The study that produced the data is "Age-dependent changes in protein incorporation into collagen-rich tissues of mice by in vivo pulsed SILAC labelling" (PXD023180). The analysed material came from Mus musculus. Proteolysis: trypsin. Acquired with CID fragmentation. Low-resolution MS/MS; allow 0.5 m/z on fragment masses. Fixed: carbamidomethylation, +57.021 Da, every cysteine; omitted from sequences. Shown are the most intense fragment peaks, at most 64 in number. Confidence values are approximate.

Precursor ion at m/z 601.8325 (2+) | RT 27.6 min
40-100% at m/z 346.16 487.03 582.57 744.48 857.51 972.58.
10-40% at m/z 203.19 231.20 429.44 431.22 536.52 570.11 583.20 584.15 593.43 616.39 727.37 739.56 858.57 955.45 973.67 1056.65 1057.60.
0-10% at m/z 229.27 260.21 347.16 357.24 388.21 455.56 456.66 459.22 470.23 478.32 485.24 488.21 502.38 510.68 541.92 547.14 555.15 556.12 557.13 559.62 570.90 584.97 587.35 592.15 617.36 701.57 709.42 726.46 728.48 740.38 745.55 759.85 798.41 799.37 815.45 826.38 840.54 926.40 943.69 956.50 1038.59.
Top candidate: MVDLQNNKIK
Confidence: near certain, 99%
Modified residues: none
Precursor mass error: +1.3 ppm
Explained intensity: 64%
Bonds covered: 9 of 9
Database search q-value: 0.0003
Source protein: Asporin (Aspn, Q99MQ4)
Protein positions: 99-108
Taxon: Mus musculus
Order not fixed by the main ion series: none
Peak annotations:
* 260.21 = y2
* 388.21 = y3
* 502.38 = y4
* 616.39 = y5
* 744.48 = y6
* 857.51 = y7
* 429.44 = y7^2
* 972.58 = y8
* 487.03 = y8^2
* 536.52 = y9^2
* 231.20 = b2
* 346.16 = b3
* 459.22 = b4
* 587.35 = b5
* 815.45 = b7
* 1056.65 = b9
* 726.46 = y6-H2O
* 727.37 = y6-NH3
* 840.54 = y7-NH3
* 955.45 = y8-NH3
* 798.41 = b7-NH3
* 926.40 = b8-NH3
* 1038.59 = b9-H2O
* 203.19 = a2
* 431.22 = a4
* 617.36 = y5 13C
* 728.48 = y6-NH3 13C
* 745.55 = y6 13C
* 858.57 = y7 13C
* 956.50 = y8-NH3 13C
* 973.67 = y8 13C
* 1057.60 = b9 13C